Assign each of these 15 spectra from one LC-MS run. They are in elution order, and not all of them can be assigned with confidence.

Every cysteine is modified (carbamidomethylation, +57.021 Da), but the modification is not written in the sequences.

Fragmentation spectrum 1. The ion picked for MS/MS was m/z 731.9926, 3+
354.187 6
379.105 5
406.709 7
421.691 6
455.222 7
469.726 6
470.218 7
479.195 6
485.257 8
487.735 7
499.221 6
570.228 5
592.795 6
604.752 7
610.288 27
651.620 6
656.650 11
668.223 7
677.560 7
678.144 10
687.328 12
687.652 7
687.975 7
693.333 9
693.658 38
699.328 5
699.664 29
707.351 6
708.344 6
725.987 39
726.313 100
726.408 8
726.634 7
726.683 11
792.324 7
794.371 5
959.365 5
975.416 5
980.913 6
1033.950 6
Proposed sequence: QSEKPHST[Phospho]PPQSCTSDLSK
Confidence: low
Could also be: QSEKPHS[Phospho]TPPQSCTSDLSK (very low); QS[Phospho]EKPHSTPPQSCTSDLSK (very low)
The fragments leave the site open.
Fragment annotation for the leading candidate: b4-H2O+ 455.22; b8-H2O++ 479.20; b9-H3PO4++ 487.74; y11++ 610.29; p-H3PO4+++ 699.33; b6+ 707.35; p-H2O+++ 725.99; p-NH3+++ 726.31; b7+ 794.37; b17++ 980.91

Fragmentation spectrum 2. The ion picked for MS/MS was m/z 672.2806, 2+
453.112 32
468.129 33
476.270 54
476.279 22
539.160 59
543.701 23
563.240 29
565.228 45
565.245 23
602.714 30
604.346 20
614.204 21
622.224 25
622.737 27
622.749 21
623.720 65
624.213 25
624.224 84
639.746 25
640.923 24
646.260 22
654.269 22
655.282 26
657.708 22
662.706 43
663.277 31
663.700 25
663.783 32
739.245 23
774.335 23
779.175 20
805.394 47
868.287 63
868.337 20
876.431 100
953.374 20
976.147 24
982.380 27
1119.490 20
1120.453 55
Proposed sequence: SHY[Phospho]AAEEISEK
Confidence: high
Calculated mass: 1342.5442 Da
Matched intensity: 33%
Protein match: Spectrin beta chain, non-erythrocytic 2 (SPTBN2, O15020)
Protein positions: 1977-1987
Residues the ladder does not order: S1-Y3, A5-E6, I8-K11
Fragment annotation: b3+ 468.13; y4+ 476.27; b4+ 539.16; p-H2O++ 663.28; p-H2O++ iso1 663.78; b6+ 739.25; y7+ 805.39; b7+ 868.29; y8+ 876.43

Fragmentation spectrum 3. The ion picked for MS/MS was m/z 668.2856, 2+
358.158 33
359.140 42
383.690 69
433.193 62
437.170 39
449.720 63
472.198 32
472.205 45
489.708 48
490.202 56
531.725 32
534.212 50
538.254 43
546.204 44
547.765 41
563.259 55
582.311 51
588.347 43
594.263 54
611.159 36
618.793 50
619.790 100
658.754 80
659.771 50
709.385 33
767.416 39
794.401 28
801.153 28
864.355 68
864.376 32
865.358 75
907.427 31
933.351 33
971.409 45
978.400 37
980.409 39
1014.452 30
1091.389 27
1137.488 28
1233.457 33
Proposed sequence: LEDNPSSGS[Phospho]PPR
Confidence: moderate
Could also be: LEDNPSS[Phospho]GSPPR (very low); LEDNPS[Phospho]SGSPPR (very low)
The fragments leave the site open.
Protein match: CTD small phosphatase-like protein 2 (CTDSPL2, Q05D32)
Protein positions: 126-137
Fragment annotation for the leading candidate: b3+ 358.16; y8-H3PO4++ 383.69; b4+ 472.21; y9++ 489.71; y6-H3PO4+ 582.31; p-NH3++ 659.77; y8+ 864.36; y8+ iso1 865.36; y9+ 978.40

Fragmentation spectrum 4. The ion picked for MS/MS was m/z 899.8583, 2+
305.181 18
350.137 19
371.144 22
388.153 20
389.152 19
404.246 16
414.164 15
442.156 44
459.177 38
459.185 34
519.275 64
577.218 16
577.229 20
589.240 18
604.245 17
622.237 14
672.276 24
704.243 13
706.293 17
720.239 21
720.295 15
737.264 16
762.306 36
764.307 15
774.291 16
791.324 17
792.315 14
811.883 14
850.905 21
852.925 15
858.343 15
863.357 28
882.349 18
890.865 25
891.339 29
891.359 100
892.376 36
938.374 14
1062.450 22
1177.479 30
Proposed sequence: QGSDAYDAQTY[Phospho]DVASK
Confidence: high
Could also be: QGSDAYDAQT[Phospho]YDVASK (very low)
The fragments leave the site open.
Calculated mass: 1797.7095 Da
Matched intensity: 51%
Protein match: Midasin (MDN1, Q9NU22)
Protein positions: 5153-5168
Residues the ladder does not order: Q1-D4, A8-Q9, A14-K16
Fragment annotation for the leading candidate: y3+ 305.18; DAY internal 350.14; b4+ 388.15; y4+ 404.25; b5-NH3+ 442.16; b5+ 459.19; y5+ 519.28; y10++ 589.24; b6-H2O+ 604.25; b6+ 622.24; y12++ 706.29; b7-NH3+ 720.24; b7+ 737.26; y6+ 762.31; y7+ 863.36; p-H2O++ 890.87; p-NH3++ 891.34; y9+ 1062.45; y10+ 1177.48

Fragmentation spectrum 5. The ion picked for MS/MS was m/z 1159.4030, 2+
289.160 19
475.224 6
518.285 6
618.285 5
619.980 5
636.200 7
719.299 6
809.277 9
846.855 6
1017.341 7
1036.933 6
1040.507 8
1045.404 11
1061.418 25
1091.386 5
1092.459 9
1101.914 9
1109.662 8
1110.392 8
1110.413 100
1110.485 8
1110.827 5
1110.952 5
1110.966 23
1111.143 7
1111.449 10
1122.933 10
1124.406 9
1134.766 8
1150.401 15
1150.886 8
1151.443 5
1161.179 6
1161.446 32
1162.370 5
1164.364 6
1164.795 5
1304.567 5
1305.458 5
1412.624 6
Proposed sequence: RIACDEEFS[Phospho]DS[Phospho]EDEGEGGR
Confidence: low
Fragment annotation: y3+ 289.16; y5+ 475.22; y7+ 719.30; p-H3PO4++ 1110.41; p-H2O++ 1150.40; p-NH3++ 1150.89

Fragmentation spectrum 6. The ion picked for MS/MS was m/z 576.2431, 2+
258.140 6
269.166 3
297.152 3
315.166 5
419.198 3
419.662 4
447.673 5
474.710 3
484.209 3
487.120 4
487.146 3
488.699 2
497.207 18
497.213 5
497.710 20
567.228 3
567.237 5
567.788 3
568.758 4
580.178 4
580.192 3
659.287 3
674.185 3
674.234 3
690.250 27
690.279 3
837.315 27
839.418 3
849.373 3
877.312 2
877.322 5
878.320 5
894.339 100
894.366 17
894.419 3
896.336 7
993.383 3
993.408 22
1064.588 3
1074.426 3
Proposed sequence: SAVGFDY[Phospho]QGK
Confidence: high
Calculated mass: 1150.4696 Da
Matched intensity: 69%
Protein match: Src substrate cortactin (CTTN, Q14247)
Protein positions: 172-181
Residues the ladder does not order: S1-A2, D6-K10
Fragment annotation: b4-H2O+ 297.15; b4+ 315.17; y7++ 447.67; DY[Phospho]Q internal 487.12; y8++ 497.21; y8++ iso1 497.71; p-H2O++ 567.24; y5+ 690.25; y6+ 837.32; y7-NH3+ 877.31; y7+ 894.34; y8+ 993.41

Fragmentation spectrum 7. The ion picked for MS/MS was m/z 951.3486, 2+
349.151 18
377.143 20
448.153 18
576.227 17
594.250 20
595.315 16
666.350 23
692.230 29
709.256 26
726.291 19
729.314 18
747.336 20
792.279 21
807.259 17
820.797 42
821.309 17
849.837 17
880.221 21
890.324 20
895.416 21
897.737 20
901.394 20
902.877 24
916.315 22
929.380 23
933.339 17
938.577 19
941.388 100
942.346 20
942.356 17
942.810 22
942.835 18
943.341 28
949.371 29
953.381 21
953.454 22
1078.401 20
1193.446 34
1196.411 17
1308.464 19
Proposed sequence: NFSNMDDEENY[Phospho]SAASK
Confidence: moderate
Could also be: NFSNMDDEENYS[Phospho]AASK (very low); NFSNMDDEENYSAAS[Phospho]K (very low)
The fragments leave the site open.
Protein match: Centromere/kinetochore protein zw10 homolog (ZW10, O43264)
Protein positions: 609-624
Fragment annotation for the leading candidate: b3+ 349.15; SNMD internal 448.15; b5-H2O+ 576.23; b6-NH3+ 692.23; b6+ 709.26; b7-NH3+ 807.26; y14++ 820.80; p-H2O++ 942.35; p-NH3++ 942.84; p-NH3++ iso1 943.34; y8+ 949.37; y9+ 1078.40; y10+ 1193.45; b10+ 1196.41; y11+ 1308.46

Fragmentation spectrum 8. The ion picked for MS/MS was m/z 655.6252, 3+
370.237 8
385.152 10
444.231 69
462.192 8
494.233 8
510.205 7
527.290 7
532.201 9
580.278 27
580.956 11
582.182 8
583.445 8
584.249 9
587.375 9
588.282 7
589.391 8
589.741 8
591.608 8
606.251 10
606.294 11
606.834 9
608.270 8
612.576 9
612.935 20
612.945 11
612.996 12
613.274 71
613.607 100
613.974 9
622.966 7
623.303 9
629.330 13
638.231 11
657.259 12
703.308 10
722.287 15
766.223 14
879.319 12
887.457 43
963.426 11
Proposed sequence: GAPES[Phospho]GEEGLAPDSEVGRK
Confidence: low
Fragment annotation: y8++ 444.23; y10-H2O++ 527.29; y17+++ 612.94; p-H3PO4+++ 622.97; p-H3PO4+++ iso1 623.30; y12++ 629.33; y8+ 887.46

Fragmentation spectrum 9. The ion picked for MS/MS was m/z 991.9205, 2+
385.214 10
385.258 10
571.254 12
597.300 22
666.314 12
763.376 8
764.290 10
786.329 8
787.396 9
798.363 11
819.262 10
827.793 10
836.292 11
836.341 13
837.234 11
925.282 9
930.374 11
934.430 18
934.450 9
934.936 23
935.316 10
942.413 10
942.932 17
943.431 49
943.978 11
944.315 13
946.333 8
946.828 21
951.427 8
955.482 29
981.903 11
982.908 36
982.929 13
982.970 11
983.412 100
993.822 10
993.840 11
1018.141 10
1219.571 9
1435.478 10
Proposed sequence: ERVPDS[Phospho]PS[Phospho]PAPSLEEGR
Confidence: high
Calculated mass: 1981.8184 Da
Matched intensity: 42%
Protein match: Dachshund homolog 1 (DACH1, Q9UI36)
Protein positions: 486-502
Residues the ladder does not order: E1-V3, P4-D5, P7-S8, P9-A10, P11-R17
Fragment annotation: b3+ 385.21; b5+ 597.30; b6-H3PO4+ 666.31; b7-H3PO4+ 763.38; b6+ 764.29; y7+ 787.40; b8-H3PO4+ 930.37; p-H3PO4++ 942.93; y9+ 955.48; p-H2O++ 982.91; p-NH3++ 983.41

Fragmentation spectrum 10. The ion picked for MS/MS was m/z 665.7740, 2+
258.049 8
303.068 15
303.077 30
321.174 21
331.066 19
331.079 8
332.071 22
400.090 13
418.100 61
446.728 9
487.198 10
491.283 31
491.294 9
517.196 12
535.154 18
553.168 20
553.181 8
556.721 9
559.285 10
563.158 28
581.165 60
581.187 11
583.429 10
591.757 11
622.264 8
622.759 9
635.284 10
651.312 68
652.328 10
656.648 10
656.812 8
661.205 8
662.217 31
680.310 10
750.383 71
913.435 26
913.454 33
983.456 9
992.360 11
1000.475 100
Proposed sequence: SY[Phospho]SYVCGISSK
Confidence: very high
Calculated mass: 1329.5312 Da
Matched intensity: 70%
Protein match: GMP synthase [glutamine-hydrolyzing] (GMPS, P49915)
Protein positions: 525-535
Residues the ladder does not order: G7-I8, S9-K11
Fragment annotation: a2+ 303.08; y3+ 321.17; b2+ 331.07; b3-H2O+ 400.09; b3+ 418.10; y5+ 491.28; a4+ 553.17; b4-H2O+ 563.16; b4+ 581.17; y10++ 622.26; y6+ 651.31; b5-H2O+ 662.22; y7+ 750.38; y8+ 913.45; y9-NH3+ 983.46; b8-H2O+ 992.36; y9+ 1000.48

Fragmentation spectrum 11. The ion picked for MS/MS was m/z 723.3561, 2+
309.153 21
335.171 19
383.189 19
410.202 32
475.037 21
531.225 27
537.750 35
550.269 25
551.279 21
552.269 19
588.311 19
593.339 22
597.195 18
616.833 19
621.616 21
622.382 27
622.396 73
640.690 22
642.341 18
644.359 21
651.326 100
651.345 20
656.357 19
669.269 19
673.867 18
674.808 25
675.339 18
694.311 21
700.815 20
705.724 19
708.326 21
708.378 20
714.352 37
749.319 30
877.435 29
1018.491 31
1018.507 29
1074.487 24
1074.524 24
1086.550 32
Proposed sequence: GSPSVAASS[Phospho]PPAIPK
Confidence: very low
Could also be: GSPSVAAS[Phospho]SPPAIPK (very low)
The fragments leave the site open.
Fragment annotation for the leading candidate: b5-H2O+ 410.20; b7-H2O+ 552.27; y6+ 622.40; y13++ 651.33; p-H2O++ 714.35; y10+ 1018.49

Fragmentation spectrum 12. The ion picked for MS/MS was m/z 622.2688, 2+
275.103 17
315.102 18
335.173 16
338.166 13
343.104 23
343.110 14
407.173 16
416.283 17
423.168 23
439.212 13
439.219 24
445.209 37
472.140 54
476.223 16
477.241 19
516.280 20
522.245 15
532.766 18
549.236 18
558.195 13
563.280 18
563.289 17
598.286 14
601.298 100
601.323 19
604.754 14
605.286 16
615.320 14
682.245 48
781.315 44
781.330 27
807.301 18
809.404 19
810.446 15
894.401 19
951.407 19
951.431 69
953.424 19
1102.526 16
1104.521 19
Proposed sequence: EYGIVY[Phospho]YEK
Confidence: high
Could also be: EYGIVYY[Phospho]EK (very low)
The fragments leave the site open.
Calculated mass: 1242.5210 Da
Matched intensity: 31%
Protein match: Phosphatidylinositol 3-kinase catalytic subunit type 3 (PIK3C3, Q8NEB9)
Protein positions: 230-238
Residues the ladder does not order: E1-Y2, Y7-K9
Fragment annotation for the leading candidate: b2-H2O+ 275.10; y3+ 439.22; b4-H2O+ 445.21; y7++ 476.22; y8-NH3++ 549.24; y4+ 682.25; y5+ 781.32; y6+ 894.40; y7+ 951.43

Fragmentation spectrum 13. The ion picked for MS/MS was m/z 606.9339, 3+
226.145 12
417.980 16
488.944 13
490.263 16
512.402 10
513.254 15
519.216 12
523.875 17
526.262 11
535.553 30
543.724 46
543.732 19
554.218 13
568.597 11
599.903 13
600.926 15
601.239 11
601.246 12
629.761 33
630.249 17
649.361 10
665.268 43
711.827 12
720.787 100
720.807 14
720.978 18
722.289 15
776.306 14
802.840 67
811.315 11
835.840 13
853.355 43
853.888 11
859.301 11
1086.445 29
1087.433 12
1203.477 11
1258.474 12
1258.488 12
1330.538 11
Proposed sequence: LTFQAGDPY[Phospho]Y[Phospho]ISKR
Confidence: high
Calculated mass: 1817.7791 Da
Matched intensity: 51%
Protein match: DNA (cytosine-5)-methyltransferase 3A (DNMT3A, Q9Y6K1)
Protein positions: 188-201
Residues the ladder does not order: F3-Q4, P8-R14
Fragment annotation: b4+ 490.26; y12+++ 535.55; y7++ 543.72; p-H2O+++ 600.93; y8++ 601.24; y10++ 665.27; y11-NH3++ 720.79; y12++ 802.84; y13++ 853.36; y7+ 1086.45; y9+ 1258.49

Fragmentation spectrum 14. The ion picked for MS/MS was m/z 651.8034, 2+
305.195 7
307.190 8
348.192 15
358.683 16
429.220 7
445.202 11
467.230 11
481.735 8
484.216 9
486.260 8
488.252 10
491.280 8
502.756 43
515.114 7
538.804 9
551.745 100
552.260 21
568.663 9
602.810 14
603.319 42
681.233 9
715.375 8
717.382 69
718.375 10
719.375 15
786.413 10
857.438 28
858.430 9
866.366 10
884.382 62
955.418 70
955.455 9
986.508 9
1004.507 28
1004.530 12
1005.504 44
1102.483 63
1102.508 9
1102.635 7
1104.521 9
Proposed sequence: SIFAS[Phospho]PESVTGK
Confidence: high
Calculated mass: 1301.5904 Da
Matched intensity: 63%
Protein match: Survival of motor neuron-related-splicing factor 30 (SMNDC1, O75940)
Protein positions: 197-208
Residues the ladder does not order: S1-I2, P6-E7, S8-K12
Fragment annotation: b3+ 348.19; y9-H3PO4++ 429.22; b5-H3PO4+ 488.25; y5+ 491.28; y10-H3PO4++ 502.76; y10++ 551.75; p-H3PO4++ 602.81; y7+ 717.38; y8-H3PO4+ 786.41; y9-H3PO4+ 857.44; y8-H2O+ 866.37; y8+ 884.38; y9+ 955.42; y10-H3PO4+ 1004.51; y10+ 1102.48

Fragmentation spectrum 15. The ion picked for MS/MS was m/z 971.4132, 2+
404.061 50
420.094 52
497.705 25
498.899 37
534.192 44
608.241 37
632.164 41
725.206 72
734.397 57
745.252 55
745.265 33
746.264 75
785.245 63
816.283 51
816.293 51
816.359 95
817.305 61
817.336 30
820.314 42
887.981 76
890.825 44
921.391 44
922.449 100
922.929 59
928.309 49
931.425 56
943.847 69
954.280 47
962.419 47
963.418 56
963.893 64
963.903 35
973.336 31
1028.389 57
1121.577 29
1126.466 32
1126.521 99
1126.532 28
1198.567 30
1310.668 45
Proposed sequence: HDS[Phospho]PDLAPNVTY[Phospho]SLPR
Confidence: high
Calculated mass: 1940.8071 Da
Matched intensity: 24%
Protein match: BUD13 homolog (BUD13, Q9BRD0)
Protein positions: 269-284
Residues the ladder does not order: H1-S3, P4-D5, P8-V10, T11-R16
Fragment annotation: b3+ 420.09; b5-H3PO4+ 534.19; b5+ 632.16; b6+ 745.25; b7+ 816.29; y6+ 816.36; p-H2O++ 962.42; b10+ 1126.47; y9+ 1126.53; y11+ 1310.67

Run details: Taxonomy: Homo sapiens. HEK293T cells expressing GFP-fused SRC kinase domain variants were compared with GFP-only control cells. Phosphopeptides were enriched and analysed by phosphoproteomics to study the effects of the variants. Peptides were produced with trypsin as the protease.